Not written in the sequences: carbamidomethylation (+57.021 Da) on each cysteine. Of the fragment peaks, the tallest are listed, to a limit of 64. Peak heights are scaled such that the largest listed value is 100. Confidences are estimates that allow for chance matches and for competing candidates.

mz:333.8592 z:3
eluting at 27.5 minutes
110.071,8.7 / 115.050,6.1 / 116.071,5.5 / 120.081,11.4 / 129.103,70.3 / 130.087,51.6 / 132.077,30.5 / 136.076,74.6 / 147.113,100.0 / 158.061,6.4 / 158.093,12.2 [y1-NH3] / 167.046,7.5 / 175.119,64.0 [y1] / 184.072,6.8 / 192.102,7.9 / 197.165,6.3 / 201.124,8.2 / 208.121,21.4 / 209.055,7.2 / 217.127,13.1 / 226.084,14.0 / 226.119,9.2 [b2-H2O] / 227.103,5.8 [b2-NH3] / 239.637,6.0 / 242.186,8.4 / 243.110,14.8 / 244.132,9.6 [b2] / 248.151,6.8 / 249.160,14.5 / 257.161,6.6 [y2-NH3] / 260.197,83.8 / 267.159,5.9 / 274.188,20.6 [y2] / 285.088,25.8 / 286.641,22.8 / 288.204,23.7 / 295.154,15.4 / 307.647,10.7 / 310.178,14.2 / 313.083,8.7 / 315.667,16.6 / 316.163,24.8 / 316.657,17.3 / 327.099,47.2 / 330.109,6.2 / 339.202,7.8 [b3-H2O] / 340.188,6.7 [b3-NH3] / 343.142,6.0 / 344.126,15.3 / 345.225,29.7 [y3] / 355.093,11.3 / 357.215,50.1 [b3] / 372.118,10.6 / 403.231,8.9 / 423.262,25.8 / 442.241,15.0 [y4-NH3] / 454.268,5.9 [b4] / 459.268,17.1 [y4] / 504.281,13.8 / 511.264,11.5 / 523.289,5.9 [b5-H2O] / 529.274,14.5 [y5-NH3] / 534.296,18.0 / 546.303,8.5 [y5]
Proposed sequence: KDLPSNAVR
Conf.: near certain
Precursor error: +4.9 ppm; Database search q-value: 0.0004; Protein: Bifunctional purine biosynthesis protein ATIC (A0A8R2HNV9); Position in protein: 406-414; Protein's organism: Bombyx mori; Residues whose order the peaks leave open: K1-D2

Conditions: The sample was prepared from Bombyx mori. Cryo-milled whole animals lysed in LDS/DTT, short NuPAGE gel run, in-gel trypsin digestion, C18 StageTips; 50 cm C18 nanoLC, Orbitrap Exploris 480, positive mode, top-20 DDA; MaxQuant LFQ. Experimental condition: material: whole animal; time: pupa, day 3 post-pupation; stage: pupa. Digested with trypsin. Instrument: Orbitrap Exploris 480 (fragmentation by HCD).